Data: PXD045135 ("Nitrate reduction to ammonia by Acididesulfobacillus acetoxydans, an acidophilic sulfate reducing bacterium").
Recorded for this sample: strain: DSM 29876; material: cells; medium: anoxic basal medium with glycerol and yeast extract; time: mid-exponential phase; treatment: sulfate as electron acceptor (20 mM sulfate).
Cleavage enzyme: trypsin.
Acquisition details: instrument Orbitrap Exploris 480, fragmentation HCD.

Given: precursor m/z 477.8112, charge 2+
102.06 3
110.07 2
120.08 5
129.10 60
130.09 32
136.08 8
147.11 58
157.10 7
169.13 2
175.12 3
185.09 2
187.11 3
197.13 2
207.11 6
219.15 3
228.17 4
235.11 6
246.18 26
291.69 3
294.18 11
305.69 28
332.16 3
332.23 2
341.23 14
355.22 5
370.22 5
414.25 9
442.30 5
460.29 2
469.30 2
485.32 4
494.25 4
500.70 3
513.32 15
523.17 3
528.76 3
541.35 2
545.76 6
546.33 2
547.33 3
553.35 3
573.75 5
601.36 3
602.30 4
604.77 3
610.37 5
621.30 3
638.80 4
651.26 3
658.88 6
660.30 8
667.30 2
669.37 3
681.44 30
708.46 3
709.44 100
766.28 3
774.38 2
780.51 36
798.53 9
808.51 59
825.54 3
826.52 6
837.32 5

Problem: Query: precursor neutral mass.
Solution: It is 953.608 Da, since (m/z − 1.00728) × 2 gives that value.

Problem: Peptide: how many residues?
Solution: Number of residues: 9.

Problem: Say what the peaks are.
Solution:
a2+: 129.10
y1-NH3+: 130.09
y1+: 147.11
b2+: 157.10
VP-CO internal: 169.13
VP internal: 197.13
y2-H2O+: 228.17
y2+: 246.18
b6++: 305.69
b7++: 355.22
b4+: 414.25
y4+: 442.30
precursor-NH3++: 469.30
a5+: 485.32
b5+: 513.32
b6+: 610.37
a7+: 681.44
b7+: 709.44
y7-H2O+: 780.51
y7+: 798.53
b8+: 808.51

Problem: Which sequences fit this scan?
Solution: GVTRVPVVK
ID confidence: confident

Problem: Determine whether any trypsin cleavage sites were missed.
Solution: Missed after R4; count 1.

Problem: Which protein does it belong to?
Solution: Aldehyde ferredoxin oxidoreductase (DEACI_1412, A0A8S0WN67), residues 403 to 411.

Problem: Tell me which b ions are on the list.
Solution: b2, b4, b5, b6, b7 and b8.

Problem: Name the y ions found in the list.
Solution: y1, y2, y4 and y7.